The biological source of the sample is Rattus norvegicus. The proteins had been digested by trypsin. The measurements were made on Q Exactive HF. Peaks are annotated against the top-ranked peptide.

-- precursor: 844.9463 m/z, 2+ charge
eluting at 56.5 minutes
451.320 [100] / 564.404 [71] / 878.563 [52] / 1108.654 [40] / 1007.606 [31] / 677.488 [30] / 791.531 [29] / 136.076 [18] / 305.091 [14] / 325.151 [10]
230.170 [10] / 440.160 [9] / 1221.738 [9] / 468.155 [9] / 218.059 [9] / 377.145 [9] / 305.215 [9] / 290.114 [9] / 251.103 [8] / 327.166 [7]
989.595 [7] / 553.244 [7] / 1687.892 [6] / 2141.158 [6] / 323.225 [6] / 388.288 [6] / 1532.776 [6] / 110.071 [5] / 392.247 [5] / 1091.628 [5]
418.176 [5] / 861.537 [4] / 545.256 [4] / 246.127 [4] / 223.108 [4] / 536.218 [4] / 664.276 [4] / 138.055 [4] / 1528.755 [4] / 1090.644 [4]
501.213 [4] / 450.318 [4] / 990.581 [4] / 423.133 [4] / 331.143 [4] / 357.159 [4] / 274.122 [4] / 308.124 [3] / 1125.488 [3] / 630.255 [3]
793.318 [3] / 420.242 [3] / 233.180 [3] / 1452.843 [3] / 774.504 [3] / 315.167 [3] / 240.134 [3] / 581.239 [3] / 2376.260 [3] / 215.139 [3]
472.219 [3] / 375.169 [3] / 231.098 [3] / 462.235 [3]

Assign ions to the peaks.
y1 +K[+304.2071] = 451.320, y2 +I = 564.404, y3 +L = 677.488, y4 +N = 791.531, y5 +S = 878.563, y6 +E = 1007.606, y7 +T = 1108.654, y8 +L = 1221.738, b2 +YS = 251.103, b3 +G = 308.124, b4 +C[+57.0215] = 468.155, b5 +L = 581.239, b10 = 1125.488, y4-NH3 = 774.504, y5-NH3 = 861.537, y6-H2O = 989.595, y6-NH3 = 990.581, y7-H2O = 1090.644, y7-NH3 = 1091.628, b3-H2O = 290.114, b6-H2O = 664.276, b7-H2O = 793.318, a2 = 223.108, a4 = 440.160, a5 = 553.244, internal LT = 215.139, internal GC[+57.0215] = 218.059, internal TE = 231.098, internal C[+57.0215]L-CO = 246.127, internal C[+57.0215]L = 274.122, internal SGC[+57.0215] = 305.091, internal SNL = 315.167, internal GC[+57.0215]L = 331.143, internal C[+57.0215]LT-H2O = 357.159, internal C[+57.0215]LT = 375.169, internal SGC[+57.0215]L = 418.176, immonium Y = 136.076, whole tag = 305.215

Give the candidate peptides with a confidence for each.
YSGC[+57.0215]LTESNLIK[+304.2071] (99%)

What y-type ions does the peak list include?
y1, y2, y3, y4, y5, y6, y7 and y8.